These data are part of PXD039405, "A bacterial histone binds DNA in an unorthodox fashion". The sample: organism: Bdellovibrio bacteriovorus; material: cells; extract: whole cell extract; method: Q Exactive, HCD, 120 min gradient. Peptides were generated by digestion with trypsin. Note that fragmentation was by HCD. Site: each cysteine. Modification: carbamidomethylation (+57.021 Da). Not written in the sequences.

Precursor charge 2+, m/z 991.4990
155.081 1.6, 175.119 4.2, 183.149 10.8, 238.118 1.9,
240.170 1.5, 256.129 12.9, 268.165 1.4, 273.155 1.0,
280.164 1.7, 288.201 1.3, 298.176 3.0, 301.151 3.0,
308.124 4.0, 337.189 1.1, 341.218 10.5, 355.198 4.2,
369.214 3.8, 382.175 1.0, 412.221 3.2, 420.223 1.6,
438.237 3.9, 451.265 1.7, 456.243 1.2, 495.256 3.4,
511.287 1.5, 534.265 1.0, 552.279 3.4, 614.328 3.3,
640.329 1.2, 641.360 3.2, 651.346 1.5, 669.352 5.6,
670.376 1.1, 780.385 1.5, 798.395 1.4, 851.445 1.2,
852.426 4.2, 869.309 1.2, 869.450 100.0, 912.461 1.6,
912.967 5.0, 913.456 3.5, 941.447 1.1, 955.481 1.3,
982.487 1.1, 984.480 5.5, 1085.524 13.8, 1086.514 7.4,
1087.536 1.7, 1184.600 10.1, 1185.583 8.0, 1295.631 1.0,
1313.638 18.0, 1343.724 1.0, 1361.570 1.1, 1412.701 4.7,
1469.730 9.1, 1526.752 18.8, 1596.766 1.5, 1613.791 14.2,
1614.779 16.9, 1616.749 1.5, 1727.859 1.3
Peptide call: TGPLSGGVEVTDPGTYYLR
Confidence in the match: 0.99
Lower-ranked matches: none
Error: +2.1 ppm
Bond coverage: 15 of 18
Protein: FecR protein domain-containing protein (Bd3031, Q6MIW4)
Taxon: Bdellovibrio bacteriovorus
Residues the ladder does not order: T1-G2, P13-T15
Labelled peaks: y7 at 869.450, y14 at 1526.752, y11 at 1313.638, y15 at 1613.791, y9 at 1085.524, b3 at 256.129, a4 at 341.218, y10 at 1184.600, y13 at 1469.730, b8 at 669.352, y8 at 984.480, y12 at 1412.701, y1 at 175.119, internal-GPLS at 355.198, y7-NH3 at 852.426, b5-H2O at 438.237, b4 at 369.214, b6-H2O at 495.256, b7-H2O at 552.279, y4 at 614.328, internal-PLSGG at 412.221, a8 at 641.360, internal-PLS at 298.176, internal-SGGV at 301.151, b3-H2O at 238.118, internal-PLS-H2O at 280.164, y3 at 451.265, internal-GP at 155.081, y17(2+) at 912.461, internal-PLSGGV at 511.287, b8-H2O at 651.346, b9-H2O at 780.385, y15-NH3 at 1596.766, b9 at 798.395, internal-GPL at 268.165, y2 at 288.201, y7-H2O at 851.445, b5 at 456.243, precursor-H2O(2+) at 982.487, y11-H2O at 1295.631, y9-H2O(2+) at 534.265